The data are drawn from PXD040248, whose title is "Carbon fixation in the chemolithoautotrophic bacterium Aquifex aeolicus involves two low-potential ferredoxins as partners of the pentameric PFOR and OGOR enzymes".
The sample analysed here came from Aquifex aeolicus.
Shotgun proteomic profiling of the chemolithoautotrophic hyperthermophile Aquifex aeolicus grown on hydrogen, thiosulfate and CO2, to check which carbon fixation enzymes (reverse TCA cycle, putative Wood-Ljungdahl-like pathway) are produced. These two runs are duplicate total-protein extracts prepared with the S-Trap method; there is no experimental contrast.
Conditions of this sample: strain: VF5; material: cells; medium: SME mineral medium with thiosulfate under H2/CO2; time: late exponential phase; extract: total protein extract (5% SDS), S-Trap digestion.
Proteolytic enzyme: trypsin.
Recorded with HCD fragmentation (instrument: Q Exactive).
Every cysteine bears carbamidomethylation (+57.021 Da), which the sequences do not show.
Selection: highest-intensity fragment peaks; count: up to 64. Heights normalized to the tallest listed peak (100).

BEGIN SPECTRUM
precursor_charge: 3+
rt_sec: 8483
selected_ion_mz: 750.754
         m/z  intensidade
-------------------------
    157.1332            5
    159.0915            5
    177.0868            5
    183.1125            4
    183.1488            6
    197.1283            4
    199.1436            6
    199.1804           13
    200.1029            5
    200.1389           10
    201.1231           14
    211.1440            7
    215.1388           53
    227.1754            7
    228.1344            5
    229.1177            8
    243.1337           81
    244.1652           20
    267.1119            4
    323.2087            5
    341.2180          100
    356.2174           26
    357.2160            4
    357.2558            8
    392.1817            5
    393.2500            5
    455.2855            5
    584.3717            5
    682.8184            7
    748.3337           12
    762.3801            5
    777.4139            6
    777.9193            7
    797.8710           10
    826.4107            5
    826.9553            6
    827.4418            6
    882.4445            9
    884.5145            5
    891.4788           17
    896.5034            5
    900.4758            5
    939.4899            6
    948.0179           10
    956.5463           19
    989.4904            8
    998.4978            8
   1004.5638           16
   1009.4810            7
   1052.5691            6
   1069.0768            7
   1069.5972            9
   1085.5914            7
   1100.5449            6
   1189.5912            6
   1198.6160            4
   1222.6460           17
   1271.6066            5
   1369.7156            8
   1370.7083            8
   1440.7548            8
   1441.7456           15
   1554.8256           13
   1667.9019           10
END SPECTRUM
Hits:
1) IELIEVLAFHEPLEYLPPK: 0.99
Formula: C109H168N22O29
Explained intensity: 66%
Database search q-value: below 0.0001
Organism: Aquifex aeolicus
Ions assigned: 244.1652 is y2, 341.2180 is y3, 956.5463 is y8, 1085.5914 is y9, 1222.6460 is y10, 1369.7156 is y11, 1440.7548 is y12, 777.4139 is y13++, 826.9553 is y14++, 891.4788 is y15++, 948.0179 is y16++, 1004.5638 is y17++, 1069.0768 is y18++, 243.1337 is b2, 356.2174 is b3, 1052.5691 is b18++, 323.2087 is y3-H2O, 215.1388 is a2, 183.1488 is internal-PL-CO, 199.1804 is internal-LI-CO, 201.1231 is internal-EV-CO, 211.1440 is internal-PL, 227.1754 is internal-LI, 229.1177 is internal-EV, 455.2855 is internal-LIEV, 777.9193 is y13++ M+1, 1370.7083 is y11 M+1